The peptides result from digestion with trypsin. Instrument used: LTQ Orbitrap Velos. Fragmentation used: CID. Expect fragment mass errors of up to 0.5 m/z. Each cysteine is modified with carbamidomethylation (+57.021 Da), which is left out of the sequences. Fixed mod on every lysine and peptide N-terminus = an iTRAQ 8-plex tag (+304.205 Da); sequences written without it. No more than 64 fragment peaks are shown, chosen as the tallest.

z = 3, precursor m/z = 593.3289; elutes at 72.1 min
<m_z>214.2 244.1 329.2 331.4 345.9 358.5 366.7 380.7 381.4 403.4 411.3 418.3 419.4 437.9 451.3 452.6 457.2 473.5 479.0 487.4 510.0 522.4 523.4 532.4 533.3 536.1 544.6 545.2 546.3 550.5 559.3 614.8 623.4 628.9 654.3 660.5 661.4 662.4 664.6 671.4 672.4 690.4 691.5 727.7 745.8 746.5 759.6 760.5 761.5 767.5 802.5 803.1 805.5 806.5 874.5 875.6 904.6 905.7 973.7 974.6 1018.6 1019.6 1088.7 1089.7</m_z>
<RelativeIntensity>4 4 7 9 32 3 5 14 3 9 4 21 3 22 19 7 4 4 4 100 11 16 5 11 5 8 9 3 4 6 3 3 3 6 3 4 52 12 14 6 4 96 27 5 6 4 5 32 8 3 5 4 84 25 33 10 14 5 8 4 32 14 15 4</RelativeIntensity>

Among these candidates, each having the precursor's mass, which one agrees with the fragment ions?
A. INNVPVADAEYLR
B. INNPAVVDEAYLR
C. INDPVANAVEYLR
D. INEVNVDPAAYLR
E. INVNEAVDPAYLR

D, INEVNVDPAAYLR. b and y ions with a match: 6 for A, 5 for B, 4 for C, 19 for D and 9 for E.

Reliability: almost certain
Ion assignments: 487.4 [b6^2]; 690.4 [y6]; 805.5 [y7]; 661.4 [b3]; 874.5 [b5]; 345.9 [y6^2]; 760.5 [b4]; 1018.6 [y9]; 691.5 [y6 13C]; 806.5 [y7 13C]; 437.9 [b5^2]; 418.3 [b1]; 451.3 [y3]; 522.4 [y4]; 1088.7 [b7]; 1019.6 [y9 13C]; 904.6 [y8]; 664.6 [b10^2]; 662.4 [b3 13C]; 532.4 [b2]; 510.0 [y9^2]; 875.6 [b5 13C]; 331.4 [b3^2]; 403.4 [y7^2]; 536.1 [b7-H2O^2]; 973.7 [b6]; 761.5 [b4 13C]; 628.9 [b9^2]; 523.4 [y4 13C]; 905.7 [y8 13C]; 802.5 [b12^2]; 533.3 [b2 13C]; 1089.7 [b7 13C]; 974.6 [b6 13C]; 419.4 [b1 13C]; 559.3 [y10^2]